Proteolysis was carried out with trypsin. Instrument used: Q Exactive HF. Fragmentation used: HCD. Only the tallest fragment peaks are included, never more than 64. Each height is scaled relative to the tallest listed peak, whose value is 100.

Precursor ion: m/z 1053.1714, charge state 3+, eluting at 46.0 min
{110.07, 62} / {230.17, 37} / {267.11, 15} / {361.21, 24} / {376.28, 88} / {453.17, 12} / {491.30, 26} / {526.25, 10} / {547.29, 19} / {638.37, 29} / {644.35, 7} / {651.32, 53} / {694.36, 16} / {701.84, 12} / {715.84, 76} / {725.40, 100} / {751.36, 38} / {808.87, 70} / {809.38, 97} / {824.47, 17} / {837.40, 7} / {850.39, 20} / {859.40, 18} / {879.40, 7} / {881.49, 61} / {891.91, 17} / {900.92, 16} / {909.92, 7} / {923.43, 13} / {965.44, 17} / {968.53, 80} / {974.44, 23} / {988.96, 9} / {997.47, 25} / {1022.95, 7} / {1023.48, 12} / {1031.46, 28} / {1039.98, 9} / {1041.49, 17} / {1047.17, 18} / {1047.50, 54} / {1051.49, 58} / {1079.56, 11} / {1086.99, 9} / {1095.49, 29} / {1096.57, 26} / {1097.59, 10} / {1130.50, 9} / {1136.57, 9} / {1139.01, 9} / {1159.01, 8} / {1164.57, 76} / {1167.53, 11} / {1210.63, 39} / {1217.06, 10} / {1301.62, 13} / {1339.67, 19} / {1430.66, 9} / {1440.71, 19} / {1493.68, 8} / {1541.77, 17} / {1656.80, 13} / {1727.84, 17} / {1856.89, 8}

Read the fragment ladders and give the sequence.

Charge 3+ and m/z 1053.1714 put the neutral mass of the precursor at 3156.492 Da.

Beginning at water plus a proton (19.018), read the y ions from the C-terminus:
y1 376.28: +357.26 = K(+229.16)
y2 491.30: +115.02 = D
y3 638.37: +147.07 = F
y4 725.40: +87.03 = S
y5 824.47: +99.07 = V
y6 881.49: +57.02 = G
y7 968.53: +87.04 = S
y9 1210.63: +242.10 = a gap consistent with N + Q
y10 1339.67: +129.04 = E
y11 1440.71: +101.04 = T
y12 1541.77: +101.06 = T
y13 1656.80: +115.03 = D
y14 1727.84: +71.04 = A
y15 1856.89: +129.05 = E
Last y -> MH+ (whole peptide): 1300.61 = a gap, left open

Take a proton (1.007) as the start and read the b series from the N-terminus:
b1 361.21: +360.20 = M with the terminal +229.16
b2 547.29: +186.08 = W
b3 694.36: +147.07 = F
b4 809.38: +115.02 = D
b5 923.43: +114.05 = N
b6 1051.49: +128.06 = Q
b7 1164.57: +113.08 = L/I
b8 1301.62: +137.05 = H
b9 1430.66: +129.04 = E

These singly charged ions give only part of the sequence: [+229.1629]-MWFDNQLHEADTTE(242.10 Da)SGVSFDK[+229.1629]. I and L are not distinguished.

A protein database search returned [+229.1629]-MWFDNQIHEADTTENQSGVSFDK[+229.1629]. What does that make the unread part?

NQ accounts for the 242.10 gap (calc. 242.102).
Peptide mass: 3156.486 Da (calculated).

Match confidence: 99%
Assignments: imm(H) at 110.07, intact tag at 230.17, HE internal at 267.11, b(1) at 361.21, y(1) at 376.28, HEAD internal at 453.17, y(2) at 491.30, b(2) at 547.29, y(3) at 638.37, b(8)^2+ at 651.32, b(3) at 694.36, b(9)^2+ at 715.84, y(4) at 725.40, b(10)^2+ at 751.36, b(11)^2+ at 808.87, b(4) at 809.38, y(5) at 824.47, b(12)-H2O^2+ at 850.39, b(12)^2+ at 859.40, y(6) at 881.49, b(13)-H2O^2+ at 900.92, b(13)^2+ at 909.92, b(5) at 923.43, b(14)-H2O^2+ at 965.44, y(7) at 968.53, b(14)^2+ at 974.44, y(16)-NH3^2+ at 988.96, y(16)^2+ at 997.47, b(15)-NH3^2+ at 1022.95, b(15)^2+ at 1031.46, parent-H2O^3+ at 1047.17, parent-NH3^3+ at 1047.50, b(6) at 1051.49, y(8)-NH3 at 1079.56, b(16)-NH3^2+ at 1086.99, b(16)^2+ at 1095.49, b(17)-NH3^2+ at 1130.50, a(7) at 1136.57, b(17)^2+ at 1139.01, b(18)-NH3^2+ at 1159.01, b(7) at 1164.57, b(18)^2+ at 1167.53, y(9) at 1210.63, b(19)^2+ at 1217.06, b(8) at 1301.62, y(10) at 1339.67, b(9) at 1430.66, y(11) at 1440.71, y(12) at 1541.77, y(13) at 1656.80, y(14) at 1727.84, y(15) at 1856.89